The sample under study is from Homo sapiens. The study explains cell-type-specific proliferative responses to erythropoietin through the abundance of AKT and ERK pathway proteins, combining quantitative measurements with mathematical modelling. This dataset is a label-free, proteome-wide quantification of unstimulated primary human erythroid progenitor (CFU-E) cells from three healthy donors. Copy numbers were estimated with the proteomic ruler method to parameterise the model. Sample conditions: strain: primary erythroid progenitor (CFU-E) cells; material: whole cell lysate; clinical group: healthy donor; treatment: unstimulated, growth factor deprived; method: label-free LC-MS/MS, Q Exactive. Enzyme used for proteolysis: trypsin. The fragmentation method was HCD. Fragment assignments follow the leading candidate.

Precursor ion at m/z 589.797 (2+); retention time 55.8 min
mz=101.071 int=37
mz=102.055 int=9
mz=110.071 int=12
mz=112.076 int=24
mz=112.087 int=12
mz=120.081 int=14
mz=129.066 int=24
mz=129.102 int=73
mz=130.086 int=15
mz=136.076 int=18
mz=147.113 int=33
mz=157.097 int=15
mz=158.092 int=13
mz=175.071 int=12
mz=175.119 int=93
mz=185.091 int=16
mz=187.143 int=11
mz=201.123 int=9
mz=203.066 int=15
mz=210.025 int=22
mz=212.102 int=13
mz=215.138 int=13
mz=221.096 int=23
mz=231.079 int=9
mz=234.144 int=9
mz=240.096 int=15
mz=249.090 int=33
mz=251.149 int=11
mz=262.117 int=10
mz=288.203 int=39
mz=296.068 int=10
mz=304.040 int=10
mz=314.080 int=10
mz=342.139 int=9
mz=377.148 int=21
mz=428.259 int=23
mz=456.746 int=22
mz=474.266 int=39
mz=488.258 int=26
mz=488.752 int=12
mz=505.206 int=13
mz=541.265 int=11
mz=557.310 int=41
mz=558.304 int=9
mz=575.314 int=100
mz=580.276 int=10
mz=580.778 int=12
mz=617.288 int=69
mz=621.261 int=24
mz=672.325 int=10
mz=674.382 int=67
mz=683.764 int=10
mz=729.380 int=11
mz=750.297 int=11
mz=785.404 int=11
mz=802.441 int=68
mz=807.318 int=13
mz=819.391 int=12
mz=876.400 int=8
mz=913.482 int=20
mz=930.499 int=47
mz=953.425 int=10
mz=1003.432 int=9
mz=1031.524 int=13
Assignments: [(575.314, "y5"), (175.119, "y1"), (802.441, "y7"), (674.382, "y6"), (930.499, "y8"), (288.203, "y2"), (474.266, "y4"), (101.071, "Q immonium"), (249.090, "b2"), (221.096, "a2"), (456.746, "y8-H2O^2"), (377.148, "b3"), (185.091, "b2-CH4SO"), (505.206, "b4"), (158.092, "y1-NH3"), (112.087, "R-NH3 immonium"), (201.123, "int. VT"), (231.079, "b2-H2O"), (102.055, "E immonium")]
Sequence: M(ox)TQQVTGELR - 0.99
Modifications: oxidation on M1
Molecular formula: C47H83N15O18S
Theoretical neutral mass: 1177.5761 Da
Explained intensity: 46%
Cleavages seen: 7 of 9